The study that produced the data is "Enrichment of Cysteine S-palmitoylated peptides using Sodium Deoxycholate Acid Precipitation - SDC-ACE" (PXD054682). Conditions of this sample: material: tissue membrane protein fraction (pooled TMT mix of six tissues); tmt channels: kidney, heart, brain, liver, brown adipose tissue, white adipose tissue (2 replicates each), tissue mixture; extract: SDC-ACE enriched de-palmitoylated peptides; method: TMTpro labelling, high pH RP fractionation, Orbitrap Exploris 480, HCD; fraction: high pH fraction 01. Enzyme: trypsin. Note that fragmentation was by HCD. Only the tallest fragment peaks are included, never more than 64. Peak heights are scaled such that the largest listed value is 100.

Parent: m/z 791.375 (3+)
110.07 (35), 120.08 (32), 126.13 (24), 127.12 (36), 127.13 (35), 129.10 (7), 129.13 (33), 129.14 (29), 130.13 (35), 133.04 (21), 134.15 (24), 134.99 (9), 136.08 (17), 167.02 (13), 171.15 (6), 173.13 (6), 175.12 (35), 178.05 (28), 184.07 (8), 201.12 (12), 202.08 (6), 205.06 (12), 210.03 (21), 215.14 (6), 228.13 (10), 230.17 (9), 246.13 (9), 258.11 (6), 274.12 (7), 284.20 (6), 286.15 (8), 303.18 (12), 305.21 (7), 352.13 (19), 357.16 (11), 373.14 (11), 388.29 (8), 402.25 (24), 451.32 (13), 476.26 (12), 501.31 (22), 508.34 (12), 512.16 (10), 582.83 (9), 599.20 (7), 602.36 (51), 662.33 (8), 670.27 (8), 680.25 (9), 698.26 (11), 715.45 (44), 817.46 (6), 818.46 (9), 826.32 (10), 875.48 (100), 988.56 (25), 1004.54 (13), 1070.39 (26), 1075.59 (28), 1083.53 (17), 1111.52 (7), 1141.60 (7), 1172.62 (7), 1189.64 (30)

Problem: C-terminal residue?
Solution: R, that is, arginine.

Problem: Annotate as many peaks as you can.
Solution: y1+ = 175.12; y2+ = 303.18; y3+ = 402.25; y4+ = 501.31; y5+ = 602.36; y6+ = 715.45; y7+ = 875.48; y8+ = 988.56; y9+ = 1075.59; y10+ = 1189.64; b2+ = 205.06; b3+ = 352.13; b4+ = 512.16; b5+ = 599.20; b6+ = 698.26; b7+ = 826.32; b9+ = 1070.39; y2-NH3+ = 286.15; y10-NH3+ = 1172.62; b6-H2O+ = 680.25; a6+ = 670.27; int. SL-CO = 173.13; int. NS-H2O = 184.07; int. SL = 201.12; int. NS = 202.08; int. LT = 215.14; int. VQ = 228.13; int. LC[Carbamidomethyl]-CO = 246.13; int. QE = 258.11; int. LC[Carbamidomethyl] = 274.12; int. QED = 373.14; immonium F = 120.08; immonium C(cam) = 133.04

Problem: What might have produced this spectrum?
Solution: M[Oxidation]GFC[Carbamidomethyl]SVQEDINSLC[Carbamidomethyl]LTVVQR
How sure: firm, 99%